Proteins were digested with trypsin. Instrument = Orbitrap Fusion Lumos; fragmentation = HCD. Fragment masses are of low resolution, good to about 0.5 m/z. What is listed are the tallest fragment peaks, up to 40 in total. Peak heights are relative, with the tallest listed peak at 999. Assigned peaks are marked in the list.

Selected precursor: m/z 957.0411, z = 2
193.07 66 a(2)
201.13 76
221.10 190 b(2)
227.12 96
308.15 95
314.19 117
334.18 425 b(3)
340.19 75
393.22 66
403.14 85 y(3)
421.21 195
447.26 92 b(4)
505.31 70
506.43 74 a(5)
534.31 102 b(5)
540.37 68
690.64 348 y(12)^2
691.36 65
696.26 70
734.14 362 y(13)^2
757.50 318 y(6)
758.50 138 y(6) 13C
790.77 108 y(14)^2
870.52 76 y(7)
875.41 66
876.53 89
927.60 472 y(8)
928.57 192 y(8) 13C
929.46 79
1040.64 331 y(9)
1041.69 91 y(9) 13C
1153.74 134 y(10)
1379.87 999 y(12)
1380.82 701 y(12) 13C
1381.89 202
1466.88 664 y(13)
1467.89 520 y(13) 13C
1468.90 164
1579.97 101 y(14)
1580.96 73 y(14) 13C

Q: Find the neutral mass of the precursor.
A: 1912.068 Da [(m/z − 1.00728) × 2].

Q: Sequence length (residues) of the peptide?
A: Residue count: 17.

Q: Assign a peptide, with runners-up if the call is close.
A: GYLISPEILGLPEKLDR (99%)

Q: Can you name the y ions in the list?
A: y3, y6, y7, y8, y9, y10, y12, y13 and y14.

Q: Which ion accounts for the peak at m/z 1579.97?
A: m/z 1579.97 corresponds to y(14), i.e. the last 14 residues (ISPEILGLPEKLDR), charge 1+.